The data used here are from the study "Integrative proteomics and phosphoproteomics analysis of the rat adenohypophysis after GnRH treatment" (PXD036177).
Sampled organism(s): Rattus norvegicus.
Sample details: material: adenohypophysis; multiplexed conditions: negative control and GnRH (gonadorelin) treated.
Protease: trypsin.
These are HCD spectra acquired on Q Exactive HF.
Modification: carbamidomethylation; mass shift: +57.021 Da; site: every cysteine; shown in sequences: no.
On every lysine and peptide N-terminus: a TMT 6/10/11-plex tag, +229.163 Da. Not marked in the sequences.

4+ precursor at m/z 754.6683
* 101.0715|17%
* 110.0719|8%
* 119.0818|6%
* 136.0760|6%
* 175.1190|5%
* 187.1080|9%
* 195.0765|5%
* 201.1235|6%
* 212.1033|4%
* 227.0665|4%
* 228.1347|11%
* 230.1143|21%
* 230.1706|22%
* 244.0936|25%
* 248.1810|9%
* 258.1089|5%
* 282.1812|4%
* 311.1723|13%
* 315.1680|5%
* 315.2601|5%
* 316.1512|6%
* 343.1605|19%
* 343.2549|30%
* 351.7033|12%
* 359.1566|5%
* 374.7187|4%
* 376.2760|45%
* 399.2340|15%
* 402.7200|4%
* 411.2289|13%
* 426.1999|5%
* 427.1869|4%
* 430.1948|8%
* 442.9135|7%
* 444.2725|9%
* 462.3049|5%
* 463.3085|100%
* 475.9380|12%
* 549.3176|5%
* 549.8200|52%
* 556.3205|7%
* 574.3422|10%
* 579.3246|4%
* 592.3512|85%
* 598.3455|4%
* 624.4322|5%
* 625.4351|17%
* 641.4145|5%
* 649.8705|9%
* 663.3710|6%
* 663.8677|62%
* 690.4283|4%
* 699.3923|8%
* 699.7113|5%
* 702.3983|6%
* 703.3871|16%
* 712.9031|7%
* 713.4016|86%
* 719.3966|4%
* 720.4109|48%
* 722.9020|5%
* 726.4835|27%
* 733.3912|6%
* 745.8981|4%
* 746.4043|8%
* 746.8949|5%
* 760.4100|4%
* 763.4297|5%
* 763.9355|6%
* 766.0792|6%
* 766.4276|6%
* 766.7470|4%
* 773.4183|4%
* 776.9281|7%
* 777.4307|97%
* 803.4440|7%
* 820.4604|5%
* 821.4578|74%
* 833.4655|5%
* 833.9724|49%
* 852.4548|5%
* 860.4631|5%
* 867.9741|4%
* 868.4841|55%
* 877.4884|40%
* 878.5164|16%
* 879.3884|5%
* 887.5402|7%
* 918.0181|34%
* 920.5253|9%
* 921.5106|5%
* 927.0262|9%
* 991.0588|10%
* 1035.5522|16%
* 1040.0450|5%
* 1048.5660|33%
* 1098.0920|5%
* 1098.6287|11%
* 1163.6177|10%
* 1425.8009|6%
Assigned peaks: 101.0715 is Q immonium; 187.1080 is SV internal; 201.1235 is LS internal; 212.1033 is PN internal; 228.1347 is VQ internal; 230.1143 is TQ internal; 230.1706 is whole tag; 244.0936 is QD internal; 258.1089 is QE internal; 315.1680 is SVQ internal; 316.1512 is DVT internal; 343.1605 is VQD internal; 351.7033 is y4-18^2; 359.1566 is TQE internal; 376.2760 is y1; 402.7200 is y5-17^2; 411.2289 is y5^2; 430.1948 is SVQD internal; 444.2725 is b4^2; 463.3085 is y2; 549.8200 is b6^2; 574.3422 is y3-18; 592.3512 is y3; 598.3455 is b7^2; 663.8677 is b8^2; 702.3983 is y4-18; 703.3871 is y4-17; 713.4016 is b9^2; 720.4109 is y4; 722.9020 is y11-18^2; 777.4307 is b10^2; 803.4440 is y5-18; 821.4578 is y5; 833.9724 is b11^2; 868.4841 is b12-18^2; 877.4884 is b12^2; 887.5402 is b4; 918.0181 is b13-18^2; 920.5253 is y6; 927.0262 is b13^2; 991.0588 is b14^2; 1035.5522 is y7; 1040.0450 is b15-17^2; 1048.5660 is b15^2; 1098.0920 is b16^2; 1098.6287 is b6; 1163.6177 is y8; 1425.8009 is b9
Assignment: GNKEPNPMVQLSVQDVTQESK (0.99)
Modifications: only the fixed ones
Molecular formula: C121[13C]12H222N31[15N]3O42S
Theoretical neutral mass: 3014.6315 Da
Mass error: +4.2 ppm
Explained intensity: 76%
Bonds covered: 16 of 20
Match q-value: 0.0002
Source protein: Extended synaptotagmin-1 (Esyt1, Q9Z1X1)
Taxon: Rattus norvegicus
Neutral mass: 3014.644 Da
Residues whose order the peaks leave open: G1-E4, P5-N6